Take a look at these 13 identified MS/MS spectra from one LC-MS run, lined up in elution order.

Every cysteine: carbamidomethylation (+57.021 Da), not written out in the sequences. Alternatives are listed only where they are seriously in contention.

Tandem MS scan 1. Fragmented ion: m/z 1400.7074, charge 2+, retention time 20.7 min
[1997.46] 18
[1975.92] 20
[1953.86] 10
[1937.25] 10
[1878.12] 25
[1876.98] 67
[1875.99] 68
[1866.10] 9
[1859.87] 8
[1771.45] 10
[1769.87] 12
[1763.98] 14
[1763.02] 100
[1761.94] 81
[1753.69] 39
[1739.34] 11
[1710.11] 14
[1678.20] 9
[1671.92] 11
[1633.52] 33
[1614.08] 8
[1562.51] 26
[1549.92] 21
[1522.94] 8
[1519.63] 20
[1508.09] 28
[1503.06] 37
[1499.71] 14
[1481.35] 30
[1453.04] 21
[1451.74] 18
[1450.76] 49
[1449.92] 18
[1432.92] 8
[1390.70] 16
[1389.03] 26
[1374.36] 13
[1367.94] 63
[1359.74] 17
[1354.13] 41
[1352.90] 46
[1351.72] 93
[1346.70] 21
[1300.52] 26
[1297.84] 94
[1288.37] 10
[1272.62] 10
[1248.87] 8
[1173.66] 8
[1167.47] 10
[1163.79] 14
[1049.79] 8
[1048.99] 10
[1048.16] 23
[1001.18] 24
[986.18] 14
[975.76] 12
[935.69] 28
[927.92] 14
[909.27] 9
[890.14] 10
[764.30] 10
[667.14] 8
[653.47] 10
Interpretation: GAEIVGAIDVNPDVVGMDIGDFAELGVK (confidence 90%)
Intensity explained: 39%
Measured neutral mass: 2799.400 Da
Order not shown by the fragments: G1-V10, P12-D13, G16-M17, D18-I19, G20-K28
Fragment ions:
935.69,y9
1163.79,y11
1351.72,y13
1352.90,y13 13C
1449.92,b15
1450.76,y14
1451.74,y14 13C
1549.92,y15
1761.94,y17
1763.02,y17 13C
1866.10,b19
1875.99,y18
1876.98,y18 13C

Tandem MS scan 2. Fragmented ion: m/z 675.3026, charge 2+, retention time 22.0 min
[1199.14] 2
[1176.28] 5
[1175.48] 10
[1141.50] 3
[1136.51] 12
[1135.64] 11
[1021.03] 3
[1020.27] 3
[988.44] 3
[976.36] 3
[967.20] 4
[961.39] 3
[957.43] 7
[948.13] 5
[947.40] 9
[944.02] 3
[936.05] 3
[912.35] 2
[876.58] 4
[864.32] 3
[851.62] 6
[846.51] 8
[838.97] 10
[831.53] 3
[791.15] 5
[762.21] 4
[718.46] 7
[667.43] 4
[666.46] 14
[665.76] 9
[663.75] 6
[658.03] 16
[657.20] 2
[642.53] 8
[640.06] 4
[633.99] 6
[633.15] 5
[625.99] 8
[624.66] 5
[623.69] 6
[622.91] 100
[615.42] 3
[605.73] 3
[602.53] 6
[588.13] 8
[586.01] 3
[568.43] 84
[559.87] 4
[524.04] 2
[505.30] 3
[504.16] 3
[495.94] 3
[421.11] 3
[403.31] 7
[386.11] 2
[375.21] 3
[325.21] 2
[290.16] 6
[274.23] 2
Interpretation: TLCEEENAEVR (confidence 99%)
Intensity explained: 38%
Measured neutral mass: 1348.591 Da
Order not shown by the fragments: T1-L2
Fragment ions:
274.23,y2
375.21,b3
403.31,y3
504.16,b4
568.43,y9++
588.13,y5
615.42,b5-H2O
633.15,b5
666.46,precursor-H2O++
762.21,b6
846.51,y7
876.58,b7
947.40,b8
957.43,y8-H2O
1135.64,y9
1175.48,b10

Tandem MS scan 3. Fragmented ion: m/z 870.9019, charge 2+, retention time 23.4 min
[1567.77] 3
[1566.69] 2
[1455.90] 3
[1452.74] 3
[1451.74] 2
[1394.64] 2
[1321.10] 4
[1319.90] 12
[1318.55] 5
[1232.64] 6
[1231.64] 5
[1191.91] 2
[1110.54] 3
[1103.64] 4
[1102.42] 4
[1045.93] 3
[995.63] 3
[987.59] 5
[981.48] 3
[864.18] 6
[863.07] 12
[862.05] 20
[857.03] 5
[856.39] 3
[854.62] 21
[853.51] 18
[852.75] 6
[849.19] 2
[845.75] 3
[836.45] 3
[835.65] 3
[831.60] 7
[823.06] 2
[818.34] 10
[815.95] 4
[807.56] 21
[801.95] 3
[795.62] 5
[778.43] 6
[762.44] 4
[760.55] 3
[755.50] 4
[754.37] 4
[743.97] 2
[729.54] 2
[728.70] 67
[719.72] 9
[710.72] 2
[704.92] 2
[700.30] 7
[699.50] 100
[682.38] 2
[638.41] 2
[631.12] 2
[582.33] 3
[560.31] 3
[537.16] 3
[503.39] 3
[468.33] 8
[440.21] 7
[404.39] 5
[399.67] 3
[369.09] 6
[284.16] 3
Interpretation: WVHSEDLNEQNVDR (confidence 99%)
Intensity explained: 28%
Measured neutral mass: 1739.789 Da
Order not shown by the fragments: W1-V2, E5-D6, L7-N8, N11-V12
Fragment ions:
503.39,y4
719.72,y12-H2O++
728.70,y12++
754.37,b6
760.55,y6
856.39,y7-H2O
862.05,precursor-H2O++
981.48,b8
987.59,y8
1110.54,b9
1231.64,y10
1318.55,y11
1451.74,b12
1455.90,y12
1566.69,b13

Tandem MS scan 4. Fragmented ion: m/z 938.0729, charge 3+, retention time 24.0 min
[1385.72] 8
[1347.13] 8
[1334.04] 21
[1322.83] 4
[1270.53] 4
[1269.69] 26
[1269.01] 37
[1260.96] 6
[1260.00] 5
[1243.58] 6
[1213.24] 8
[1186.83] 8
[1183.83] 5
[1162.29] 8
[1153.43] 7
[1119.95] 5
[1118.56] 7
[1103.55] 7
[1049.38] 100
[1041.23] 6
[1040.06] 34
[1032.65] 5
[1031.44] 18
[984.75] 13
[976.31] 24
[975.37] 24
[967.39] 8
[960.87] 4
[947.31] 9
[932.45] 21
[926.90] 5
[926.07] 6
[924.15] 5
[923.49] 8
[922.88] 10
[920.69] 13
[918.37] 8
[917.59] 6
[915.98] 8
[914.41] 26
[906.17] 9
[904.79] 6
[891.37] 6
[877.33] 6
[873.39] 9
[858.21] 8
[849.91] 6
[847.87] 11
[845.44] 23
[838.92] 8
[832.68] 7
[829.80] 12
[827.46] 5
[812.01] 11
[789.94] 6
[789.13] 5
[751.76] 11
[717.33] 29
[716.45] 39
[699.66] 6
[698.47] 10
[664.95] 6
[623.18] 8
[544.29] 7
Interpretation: REETEDDTEEETTESVSEPETIEK (confidence 90%)
Intensity explained: 56%
Measured neutral mass: 2811.197 Da
Order not shown by the fragments: R1-T8, E11-E14, P19-I22
Fragment ions:
698.47,y6-H2O
699.66,y6-H2O 13C
716.45,y6
789.94,y14++
827.46,y7-H2O
838.92,b14-H2O++
845.44,y7
847.87,b14++
891.37,b15++
914.41,y8-H2O
932.45,y8
975.37,b17-H2O++
976.31,b8
984.75,b17++
1031.44,y9
1040.06,b18-H2O++
1049.38,b18++
1118.56,y10
1269.01,b22++
1334.04,b23++

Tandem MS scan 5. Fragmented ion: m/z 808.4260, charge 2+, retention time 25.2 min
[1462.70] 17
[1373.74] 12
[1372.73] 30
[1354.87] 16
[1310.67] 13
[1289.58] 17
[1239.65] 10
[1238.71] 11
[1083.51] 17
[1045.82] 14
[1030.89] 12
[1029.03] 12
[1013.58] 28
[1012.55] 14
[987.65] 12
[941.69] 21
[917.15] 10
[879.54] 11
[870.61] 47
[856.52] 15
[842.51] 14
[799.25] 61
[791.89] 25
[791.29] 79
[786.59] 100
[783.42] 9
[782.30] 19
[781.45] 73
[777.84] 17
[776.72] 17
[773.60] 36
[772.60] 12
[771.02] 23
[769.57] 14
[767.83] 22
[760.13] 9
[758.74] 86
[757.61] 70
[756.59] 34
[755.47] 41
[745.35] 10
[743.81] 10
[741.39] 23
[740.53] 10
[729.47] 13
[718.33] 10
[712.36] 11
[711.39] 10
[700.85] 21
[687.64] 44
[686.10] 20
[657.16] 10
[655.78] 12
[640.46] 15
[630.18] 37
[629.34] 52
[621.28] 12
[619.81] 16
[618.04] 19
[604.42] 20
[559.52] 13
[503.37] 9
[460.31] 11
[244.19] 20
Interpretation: TPQNYAAIQGGATVPK (confidence 90%)
Intensity explained: 30%
Measured neutral mass: 1614.837 Da
Order not shown by the fragments: T1-Q3, N4-Y5, G10-V14, P15-K16
Fragment ions:
244.19,y2
604.42,b5
629.34,y7
718.33,a7
729.47,b7-NH3
740.53,y8-NH3
757.61,y8
799.25,precursor-H2O++
842.51,b8-NH3
870.61,y9
941.69,y10
987.65,b9
1012.55,y11
1083.51,b11-H2O
1289.58,y13
1354.87,b14-H2O
1372.73,b14
1373.74,b14 13C

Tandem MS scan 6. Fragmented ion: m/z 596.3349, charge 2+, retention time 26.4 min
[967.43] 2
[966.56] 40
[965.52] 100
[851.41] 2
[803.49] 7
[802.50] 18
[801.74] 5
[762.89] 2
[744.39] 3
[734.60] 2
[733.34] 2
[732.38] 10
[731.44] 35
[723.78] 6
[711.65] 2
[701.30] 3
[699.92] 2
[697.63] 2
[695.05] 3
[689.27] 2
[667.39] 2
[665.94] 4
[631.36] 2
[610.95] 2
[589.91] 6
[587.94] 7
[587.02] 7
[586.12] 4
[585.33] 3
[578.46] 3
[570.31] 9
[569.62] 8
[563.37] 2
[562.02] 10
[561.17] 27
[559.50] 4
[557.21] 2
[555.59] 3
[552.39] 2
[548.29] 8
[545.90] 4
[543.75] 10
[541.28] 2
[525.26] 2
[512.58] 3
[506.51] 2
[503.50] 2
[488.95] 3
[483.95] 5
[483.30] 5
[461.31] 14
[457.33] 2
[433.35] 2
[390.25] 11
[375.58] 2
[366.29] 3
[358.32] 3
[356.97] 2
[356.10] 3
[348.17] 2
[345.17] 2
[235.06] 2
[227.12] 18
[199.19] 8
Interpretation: IIYAPEGTSLK (confidence 90%)
Intensity explained: 58%
Measured neutral mass: 1190.655 Da
Order not shown by the fragments: P5-G7, T8-K11
Fragment ions:
199.19,a2
227.12,b2
366.29,y7++
390.25,b3
433.35,a4
461.31,b4
483.30,y9++
731.44,y7
732.38,y7 13C
744.39,b7
802.50,y8
803.49,y8 13C
965.52,y9
966.56,y9 13C

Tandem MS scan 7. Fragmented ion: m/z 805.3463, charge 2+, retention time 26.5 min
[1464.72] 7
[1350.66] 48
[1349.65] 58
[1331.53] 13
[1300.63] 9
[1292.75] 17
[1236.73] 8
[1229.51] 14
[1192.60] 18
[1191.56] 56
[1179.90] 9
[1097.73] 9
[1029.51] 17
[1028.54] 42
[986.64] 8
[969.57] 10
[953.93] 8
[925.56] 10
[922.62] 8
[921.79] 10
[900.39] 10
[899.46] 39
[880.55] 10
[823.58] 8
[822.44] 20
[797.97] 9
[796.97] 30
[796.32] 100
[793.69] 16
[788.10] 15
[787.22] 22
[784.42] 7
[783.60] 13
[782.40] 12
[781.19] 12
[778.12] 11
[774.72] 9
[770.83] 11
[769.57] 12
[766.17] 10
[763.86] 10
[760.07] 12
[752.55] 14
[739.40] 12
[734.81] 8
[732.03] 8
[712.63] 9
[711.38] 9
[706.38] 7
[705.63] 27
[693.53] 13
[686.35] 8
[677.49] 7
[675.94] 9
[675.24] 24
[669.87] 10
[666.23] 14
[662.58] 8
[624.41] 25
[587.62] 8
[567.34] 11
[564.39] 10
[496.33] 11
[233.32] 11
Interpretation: FIGTYECDGADAYK (confidence 99%)
Intensity explained: 50%
Measured neutral mass: 1608.678 Da
Order not shown by the fragments: Y13-K14
Fragment ions:
233.32,a2
496.33,y4
564.39,b5-H2O
567.34,y5
624.41,y6
711.38,b6
732.03,y13++
739.40,y7
796.32,precursor-H2O++
899.46,y8
900.39,y8 13C
1028.54,y9
1029.51,y9 13C
1191.56,y10
1192.60,y10 13C
1229.51,b11
1292.75,y11
1300.63,b12
1349.65,y12
1350.66,y12 13C

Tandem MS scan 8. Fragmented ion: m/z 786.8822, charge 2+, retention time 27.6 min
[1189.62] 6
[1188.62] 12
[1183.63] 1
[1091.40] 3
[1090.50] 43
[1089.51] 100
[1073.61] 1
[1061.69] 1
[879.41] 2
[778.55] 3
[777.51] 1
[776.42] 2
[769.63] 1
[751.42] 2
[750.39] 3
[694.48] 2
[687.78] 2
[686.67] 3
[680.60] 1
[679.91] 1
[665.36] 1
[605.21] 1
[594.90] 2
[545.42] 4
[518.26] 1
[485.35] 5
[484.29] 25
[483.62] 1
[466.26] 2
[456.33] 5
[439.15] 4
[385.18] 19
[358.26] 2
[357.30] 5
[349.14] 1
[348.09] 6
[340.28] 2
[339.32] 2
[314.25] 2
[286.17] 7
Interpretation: VDAVVPIENDMNEK (confidence 99%)
Intensity explained: 83%
Measured neutral mass: 1571.750 Da
Order not shown by the fragments: V1-A3, P6-I7, N9-M11, N12-K14
Fragment ions:
286.17,b3
357.30,a4
385.18,b4
456.33,a5
466.26,b5-H2O
484.29,b5
485.35,b5 13C
545.42,y9++
694.48,b7
750.39,y6
1089.51,y9
1090.50,y9 13C
1183.63,b11
1188.62,y10
1189.62,y10 13C

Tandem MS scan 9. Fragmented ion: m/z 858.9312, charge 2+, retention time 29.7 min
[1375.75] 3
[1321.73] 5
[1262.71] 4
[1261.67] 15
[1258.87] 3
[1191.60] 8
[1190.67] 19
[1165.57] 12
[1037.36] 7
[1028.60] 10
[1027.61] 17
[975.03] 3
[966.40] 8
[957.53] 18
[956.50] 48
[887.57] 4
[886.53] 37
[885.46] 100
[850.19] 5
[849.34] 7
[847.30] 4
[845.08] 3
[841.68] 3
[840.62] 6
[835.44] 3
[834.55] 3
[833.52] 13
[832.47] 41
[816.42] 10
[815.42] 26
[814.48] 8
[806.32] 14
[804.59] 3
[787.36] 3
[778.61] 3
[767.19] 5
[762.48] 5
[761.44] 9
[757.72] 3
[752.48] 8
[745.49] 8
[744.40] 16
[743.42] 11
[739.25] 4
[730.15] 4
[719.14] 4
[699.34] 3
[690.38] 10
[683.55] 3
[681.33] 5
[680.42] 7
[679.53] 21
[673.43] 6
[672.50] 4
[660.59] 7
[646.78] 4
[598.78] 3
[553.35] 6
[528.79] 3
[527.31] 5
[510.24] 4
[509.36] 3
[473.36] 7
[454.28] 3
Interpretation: ENVLAYAAPEGENALR (confidence 90%)
Intensity explained: 70%
Measured neutral mass: 1715.848 Da
Order not shown by the fragments: E1-L4, P9-E12, N13-R16
Fragment ions:
473.36,y4
509.36,b5-H2O
510.24,b5-NH3
527.31,b5
672.50,b6-H2O
673.43,b6-NH3
690.38,b6
743.42,b7-H2O
744.40,b7-NH3
745.49,b7-NH3 13C
761.44,b7
762.48,b7 13C
814.48,b8-H2O
815.42,b8-NH3
816.42,b8-NH3 13C
832.47,b8
833.52,b8 13C
885.46,y8
886.53,y8 13C
956.50,y9
957.53,y9 13C
1027.61,y10
1028.60,y10 13C
1190.67,y11
1191.60,y11 13C
1261.67,y12
1262.71,y12 13C

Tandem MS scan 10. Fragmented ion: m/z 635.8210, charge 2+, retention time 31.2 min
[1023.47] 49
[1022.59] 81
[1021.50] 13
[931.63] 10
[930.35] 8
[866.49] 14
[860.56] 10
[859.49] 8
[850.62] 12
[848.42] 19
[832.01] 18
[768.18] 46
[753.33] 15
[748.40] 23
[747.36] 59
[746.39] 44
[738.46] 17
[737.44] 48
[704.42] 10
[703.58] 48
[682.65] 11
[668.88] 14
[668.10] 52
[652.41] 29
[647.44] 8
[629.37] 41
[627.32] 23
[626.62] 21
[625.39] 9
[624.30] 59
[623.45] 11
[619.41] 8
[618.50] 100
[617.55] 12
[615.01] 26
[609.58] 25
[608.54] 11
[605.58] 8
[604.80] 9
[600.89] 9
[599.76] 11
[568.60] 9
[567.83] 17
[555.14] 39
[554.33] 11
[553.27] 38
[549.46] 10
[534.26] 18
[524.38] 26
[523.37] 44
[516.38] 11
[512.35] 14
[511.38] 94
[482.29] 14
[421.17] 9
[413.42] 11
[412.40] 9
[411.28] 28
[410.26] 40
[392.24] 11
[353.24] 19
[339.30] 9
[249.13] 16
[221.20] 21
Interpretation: TFGDILTMSGTK (confidence 99%)
Intensity explained: 25%
Measured neutral mass: 1269.627 Da
Order not shown by the fragments: T1-F2, G3-D4, S9-K12
Fragment ions:
221.20,a2
249.13,b2
392.24,y4
421.17,b4
523.37,y5
534.26,b5
624.30,y6
625.39,y6 13C
629.37,b6-H2O
647.44,b6
737.44,y7
738.46,y7 13C
850.62,y8
1022.59,y10

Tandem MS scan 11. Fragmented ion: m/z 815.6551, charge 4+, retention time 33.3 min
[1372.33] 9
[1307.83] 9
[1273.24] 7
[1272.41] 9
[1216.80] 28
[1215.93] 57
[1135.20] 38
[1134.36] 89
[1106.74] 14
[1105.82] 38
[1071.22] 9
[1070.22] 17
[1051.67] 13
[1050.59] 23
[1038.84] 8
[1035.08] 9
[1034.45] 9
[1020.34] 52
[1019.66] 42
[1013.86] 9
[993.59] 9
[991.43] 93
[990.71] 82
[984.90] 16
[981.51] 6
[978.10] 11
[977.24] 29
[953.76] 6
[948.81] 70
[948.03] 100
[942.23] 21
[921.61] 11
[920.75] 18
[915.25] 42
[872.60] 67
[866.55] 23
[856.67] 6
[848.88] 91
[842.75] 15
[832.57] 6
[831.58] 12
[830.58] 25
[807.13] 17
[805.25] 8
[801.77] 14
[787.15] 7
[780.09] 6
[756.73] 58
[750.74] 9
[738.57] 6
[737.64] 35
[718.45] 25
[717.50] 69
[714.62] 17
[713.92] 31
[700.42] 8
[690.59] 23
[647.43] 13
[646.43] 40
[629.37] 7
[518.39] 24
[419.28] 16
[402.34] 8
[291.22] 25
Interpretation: SVNVHDNANAADIKDFQIDAAGYLAQVQSGK (confidence 99%)
Intensity explained: 64%
Measured neutral mass: 3258.591 Da
Order not shown by the fragments: S1-F16
Fragment ions:
291.22,y3
402.34,y4-NH3
419.28,y4
518.39,y5
629.37,y6-NH3
646.43,y6
647.43,y6 13C
700.42,y7-NH3
713.92,b20+++
717.50,y7
718.45,y7 13C
737.64,b21+++
756.73,b22+++
830.58,y8
831.58,y8 13C
848.88,y16++ or b24+++
856.67,b16++
915.25,b26+++
920.75,b17++
948.03,b27+++
977.24,b18++
990.71,b28+++
993.59,y9
1019.66,b29+++
1034.45,b19++
1038.84,b30+++
1050.59,y10
1051.67,y10 13C
1070.22,b20++
1105.82,b21++
1134.36,b22++
1215.93,b23++
1272.41,b24++
1307.83,y13 or b25++

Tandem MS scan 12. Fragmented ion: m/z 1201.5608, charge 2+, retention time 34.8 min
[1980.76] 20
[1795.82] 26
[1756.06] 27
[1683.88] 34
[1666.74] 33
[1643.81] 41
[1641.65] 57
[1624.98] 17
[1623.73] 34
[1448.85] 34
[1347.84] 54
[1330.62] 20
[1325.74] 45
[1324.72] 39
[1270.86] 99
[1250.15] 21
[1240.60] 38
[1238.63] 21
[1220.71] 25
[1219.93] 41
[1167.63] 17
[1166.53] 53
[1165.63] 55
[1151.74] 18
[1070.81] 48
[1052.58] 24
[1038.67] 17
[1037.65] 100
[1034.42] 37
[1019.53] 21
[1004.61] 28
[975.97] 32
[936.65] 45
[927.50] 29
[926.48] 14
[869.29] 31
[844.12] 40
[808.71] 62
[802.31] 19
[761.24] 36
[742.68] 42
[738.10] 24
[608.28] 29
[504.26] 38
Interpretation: SFVAGADIGEMSSLTQAEGEAFGK (confidence 90%)
Intensity explained: 33%
Measured neutral mass: 2401.107 Da
Order not shown by the fragments: S1-I8, G9-M11, S13-L14, A17-E18, G19-E20, A21-K24
Fragment ions:
608.28,y6
761.24,b8
808.71,y8
926.48,y18-H2O++
936.65,y9
1019.53,y10-H2O
1037.65,y10
1038.67,y10 13C
1165.63,b12
1324.72,y13
1448.85,b15-H2O
1641.65,y16
1980.76,b20

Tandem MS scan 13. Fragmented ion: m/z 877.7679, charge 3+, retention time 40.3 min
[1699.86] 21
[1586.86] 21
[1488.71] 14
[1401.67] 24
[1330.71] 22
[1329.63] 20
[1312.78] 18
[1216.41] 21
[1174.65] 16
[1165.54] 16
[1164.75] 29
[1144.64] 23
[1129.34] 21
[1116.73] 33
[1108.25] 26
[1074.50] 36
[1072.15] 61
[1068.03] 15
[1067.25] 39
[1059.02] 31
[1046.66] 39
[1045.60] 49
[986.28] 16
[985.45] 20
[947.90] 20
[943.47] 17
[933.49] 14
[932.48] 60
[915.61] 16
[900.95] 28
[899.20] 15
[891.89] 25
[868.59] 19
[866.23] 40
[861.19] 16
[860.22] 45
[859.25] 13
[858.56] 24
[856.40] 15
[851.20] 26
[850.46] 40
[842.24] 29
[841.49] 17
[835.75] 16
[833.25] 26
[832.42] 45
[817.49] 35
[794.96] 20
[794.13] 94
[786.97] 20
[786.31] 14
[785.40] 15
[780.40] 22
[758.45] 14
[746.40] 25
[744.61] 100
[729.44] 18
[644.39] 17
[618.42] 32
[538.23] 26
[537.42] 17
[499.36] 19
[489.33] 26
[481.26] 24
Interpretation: EAAQVYGIEIVENAVLDAQENAER (confidence 99%)
Intensity explained: 61%
Measured neutral mass: 2630.282 Da
Order not shown by the fragments: E1-A2, A3-Q4, G7-I8, E9-I10, V11-E12, N13-A14, E23-R24
Fragment ions:
481.26,b5-H2O or b9++
489.33,y4
499.36,b5
618.42,y5
644.39,b6-H2O
729.44,y6-NH3
744.61,b14++
746.40,y6
794.13,b15++
817.49,y7
832.42,b8
833.25,b8 13C
841.49,b16-H2O++
850.46,b16++
899.20,b17-H2O++
932.48,y8
933.49,y8 13C
943.47,b18++ or b9-H2O
985.45,y18++
1045.60,y9
1046.66,y9 13C
1067.25,y19++
1072.15,b20++
1074.50,b10
1116.73,y20++
1129.34,b21++
1144.64,y10
1164.75,b22++
1216.41,y22++
1329.63,y12
1586.86,b15
1699.86,b16

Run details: Species of origin: Eubacterium limosum. Sample details: strain: ATCC 8486; genome: CP019962.1; material: cells; treatment: gamma-butyrobetaine as growth substrate; dose: 50 mM; medium: defined anaerobic low salt medium. Protein cleavage by trypsin. Instrument | Orbitrap Fusion. The fragment scans are low resolution (about ±0.5 m/z).